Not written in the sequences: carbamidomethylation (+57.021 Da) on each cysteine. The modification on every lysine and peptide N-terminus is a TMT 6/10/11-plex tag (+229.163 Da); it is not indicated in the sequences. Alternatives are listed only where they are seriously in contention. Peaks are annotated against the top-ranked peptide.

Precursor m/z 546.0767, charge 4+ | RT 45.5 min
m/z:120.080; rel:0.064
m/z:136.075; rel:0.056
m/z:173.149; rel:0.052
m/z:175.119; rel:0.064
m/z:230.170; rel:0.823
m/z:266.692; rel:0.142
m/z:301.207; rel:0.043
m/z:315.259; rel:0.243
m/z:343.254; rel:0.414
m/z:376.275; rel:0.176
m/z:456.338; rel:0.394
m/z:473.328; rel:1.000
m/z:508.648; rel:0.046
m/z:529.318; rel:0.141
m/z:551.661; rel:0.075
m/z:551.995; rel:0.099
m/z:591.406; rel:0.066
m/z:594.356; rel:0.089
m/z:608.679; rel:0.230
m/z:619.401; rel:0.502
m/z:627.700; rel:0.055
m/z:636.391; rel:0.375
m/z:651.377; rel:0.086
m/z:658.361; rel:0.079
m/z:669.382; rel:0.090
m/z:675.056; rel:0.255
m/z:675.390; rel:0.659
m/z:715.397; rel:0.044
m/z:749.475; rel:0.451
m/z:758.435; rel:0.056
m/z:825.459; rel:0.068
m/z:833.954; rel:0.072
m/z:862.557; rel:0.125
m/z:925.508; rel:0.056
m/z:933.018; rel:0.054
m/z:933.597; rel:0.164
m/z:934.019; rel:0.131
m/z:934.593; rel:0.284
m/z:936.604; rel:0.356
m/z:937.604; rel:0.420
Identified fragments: y1 +K 376.275, y2^2+ +R 266.692, y9^3+ 508.648, y10^3+ +E 551.661, y12^3+ +LD 627.700, b1 +A 301.207, b3 +LD 529.318, b4 +E 658.361, b7^2+ +ATK 594.356, b11^2+ 825.459, imm Y 136.075, cleaved tag 230.170, y10^3+ isotope 551.995
Proposed sequence: ALDEATKYALDRK
How sure: probable
PTMs: only the fixed ones
Calculated mass: 2180.2774 Da
Backbone bonds with an ion: 6 of 12
Precursor neutral mass: 2180.278 Da
Stretches of unproven order: L2-D3, A5-K7, Y8-D11

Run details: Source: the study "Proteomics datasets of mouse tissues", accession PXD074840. Material from Mus musculus was analysed. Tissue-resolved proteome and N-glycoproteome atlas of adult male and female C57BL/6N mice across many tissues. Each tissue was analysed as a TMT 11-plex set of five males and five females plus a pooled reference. Recorded for this sample: strain: C57BL/6N; sex: male and female mixed in TMT set. Digested with trypsin. How were the spectra acquired? On Orbitrap Exploris 240, using HCD.